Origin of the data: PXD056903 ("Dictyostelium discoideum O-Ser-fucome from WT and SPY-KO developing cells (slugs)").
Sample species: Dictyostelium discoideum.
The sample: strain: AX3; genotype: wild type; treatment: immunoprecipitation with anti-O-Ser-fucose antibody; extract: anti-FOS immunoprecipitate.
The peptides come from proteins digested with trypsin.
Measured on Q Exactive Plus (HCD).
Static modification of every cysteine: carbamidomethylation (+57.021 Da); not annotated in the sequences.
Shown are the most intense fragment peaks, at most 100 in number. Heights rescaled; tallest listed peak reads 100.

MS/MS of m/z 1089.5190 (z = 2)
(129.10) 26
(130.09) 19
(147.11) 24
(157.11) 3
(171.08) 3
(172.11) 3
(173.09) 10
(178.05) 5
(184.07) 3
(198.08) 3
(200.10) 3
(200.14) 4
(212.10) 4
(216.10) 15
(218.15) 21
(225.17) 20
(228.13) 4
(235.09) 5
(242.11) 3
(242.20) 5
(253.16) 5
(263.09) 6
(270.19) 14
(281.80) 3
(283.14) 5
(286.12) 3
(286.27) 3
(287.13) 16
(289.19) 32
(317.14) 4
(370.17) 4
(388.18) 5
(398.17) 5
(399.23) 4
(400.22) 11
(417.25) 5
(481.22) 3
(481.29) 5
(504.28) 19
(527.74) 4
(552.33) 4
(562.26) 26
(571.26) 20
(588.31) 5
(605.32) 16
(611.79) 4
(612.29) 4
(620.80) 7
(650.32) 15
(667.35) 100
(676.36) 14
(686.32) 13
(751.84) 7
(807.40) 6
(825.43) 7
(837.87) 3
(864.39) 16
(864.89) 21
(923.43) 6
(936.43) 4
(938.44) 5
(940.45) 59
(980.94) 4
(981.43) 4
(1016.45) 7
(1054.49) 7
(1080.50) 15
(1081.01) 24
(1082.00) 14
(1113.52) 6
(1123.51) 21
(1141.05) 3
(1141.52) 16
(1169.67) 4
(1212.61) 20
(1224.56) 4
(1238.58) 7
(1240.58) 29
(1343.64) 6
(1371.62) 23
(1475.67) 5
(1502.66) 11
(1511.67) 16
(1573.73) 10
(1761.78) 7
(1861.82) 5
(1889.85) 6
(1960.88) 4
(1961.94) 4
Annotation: 147.11 = y_1, 218.15 = y_2, 289.19 = y_3, 417.25 = y_4, 504.28 = y_5, 605.32 = y_6, 676.36 = y_7, 807.40 = y_8, 938.44 = y_9, 1238.58 = y_12, 1511.67 = y_15, 270.19 = b_2, 481.29 = b_4, 552.33 = b_5, 667.35 = b_6, 825.43 = b_8, 940.45 = b_9, 1054.49 = b_10, 527.74 = b_10++, 1141.52 = b_11, 571.26 = b_11++, 1240.58 = b_12, 620.80 = b_12++, 1371.62 = b_13, 686.32 = b_13++, 1502.66 = b_14, 751.84 = b_14++, 1573.73 = b_15, 837.87 = b_16++, 1761.78 = b_17, 1889.85 = b_18, 1960.88 = b_19, 980.94 = b_19++, 1016.45 = b_20++, 129.10 = y_1-H2O, 130.09 = y_1-NH3, 200.14 = y_2-H2O, 399.23 = y_4-H2O, 400.22 = y_4-NH3, 588.31 = y_6-NH3, 253.16 = b_2-NH3, 650.32 = b_6-NH3, 923.43 = b_9-NH3, 1123.51 = b_11-H2O, 562.26 = b_11-H2O++, 611.79 = b_12-H2O++, 612.29 = b_12-NH3++, 936.43 = b_18-H2O++, 242.20 = a_2, 1113.52 = a_11, 1343.64 = a_13, 1080.50 = parent-H2O++, 1081.01 = parent-NH3++, 172.11 = internal QA-CO, 173.09 = internal AT, 198.08 = internal SQ-H2O, 200.10 = internal QA, 212.10 = internal PN, 216.10 = internal SQ, 235.09 = internal MM-CO, 263.09 = internal MM, 283.14 = internal PNA, 287.13 = internal SQA, 317.14 = internal TSQ, 388.18 = internal ATSQ, 398.17 = internal PNAD
ID: RLPNADGTDNSVMMATSQAAK
How sure: confident
Error: +1.4 ppm
Intensity explained: 84%
Bond coverage: 17 of 20
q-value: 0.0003
Precursor neutral mass: 2177.023 Da
Stretches of unproven order: R1-L2, P3-N4, G7-T8